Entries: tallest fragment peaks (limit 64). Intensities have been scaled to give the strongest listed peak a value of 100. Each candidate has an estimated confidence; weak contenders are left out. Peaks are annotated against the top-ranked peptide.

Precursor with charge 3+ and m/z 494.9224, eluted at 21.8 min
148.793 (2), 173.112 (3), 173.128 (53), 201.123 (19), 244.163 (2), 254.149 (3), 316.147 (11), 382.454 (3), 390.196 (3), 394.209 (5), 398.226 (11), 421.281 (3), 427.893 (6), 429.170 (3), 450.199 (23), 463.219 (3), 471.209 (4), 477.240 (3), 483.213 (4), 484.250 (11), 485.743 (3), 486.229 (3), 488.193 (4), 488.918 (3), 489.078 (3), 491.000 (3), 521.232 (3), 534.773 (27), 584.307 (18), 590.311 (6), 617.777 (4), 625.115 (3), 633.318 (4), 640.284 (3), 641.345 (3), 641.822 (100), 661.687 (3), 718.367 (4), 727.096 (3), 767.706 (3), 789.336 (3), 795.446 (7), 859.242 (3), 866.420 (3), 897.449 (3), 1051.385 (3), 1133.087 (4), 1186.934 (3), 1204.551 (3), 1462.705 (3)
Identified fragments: 244.163 (y2); 795.446 (y7); 398.226 (y7^2); 484.250 (y9^2); 534.773 (y10^2); 584.307 (y11^2); 641.822 (y12^2); 201.123 (b2); 316.147 (b3); 173.128 (a2); 488.918 (prec-H2O^3)
Matches:
1) SIDVTGDPNSPRPK - very likely
Chemical formula: C62H103N19O23
Precursor mass error: -1.4 ppm
Share of listed intensity explained: 64%
Cleavages seen: 6 of 13

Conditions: Recorded for this sample: run type: standard. The method of fragmentation was HCD. Material: synthetic peptides.